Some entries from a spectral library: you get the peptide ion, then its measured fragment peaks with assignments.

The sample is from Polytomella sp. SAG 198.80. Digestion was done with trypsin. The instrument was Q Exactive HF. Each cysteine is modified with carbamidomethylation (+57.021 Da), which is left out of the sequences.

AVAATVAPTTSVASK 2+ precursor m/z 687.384
1203.639, 20 <y13>;
1175.606, 9;
1132.610, 10 <y12>;
1129.472, 40;
1107.464, 15;
1074.570, 7;
1061.579, 35 <y11>;
1043.572, 5 <y11-H2O>;
1028.420, 13;
1022.452, 25;
960.543, 26 <y10>;
927.376, 17;
909.371, 35;
901.414, 9;
875.394, 9;
861.469, 92 <y9>;
843.454, 8 <y9-H2O>;
826.320, 6;
790.430, 100 <y8>;
772.417, 6 <y8-H2O>;
762.306, 12;
713.240, 5;
676.317, 6;
592.328, 6 <y6>;
557.289, 6 <internal-PTTSVA>;
551.253, 6;
548.259, 5;
539.282, 7;
528.745, 13;
495.295, 6 <b6-H2O>;
491.285, 5 <y5>;
468.245, 5;
446.225, 7;
414.233, 5 <b5>;
396.224, 14 <b5-H2O>;
325.187, 7;
297.168, 7;
244.137, 5;
242.150, 10 <b3>;
171.113, 8 <b2>
How sure: high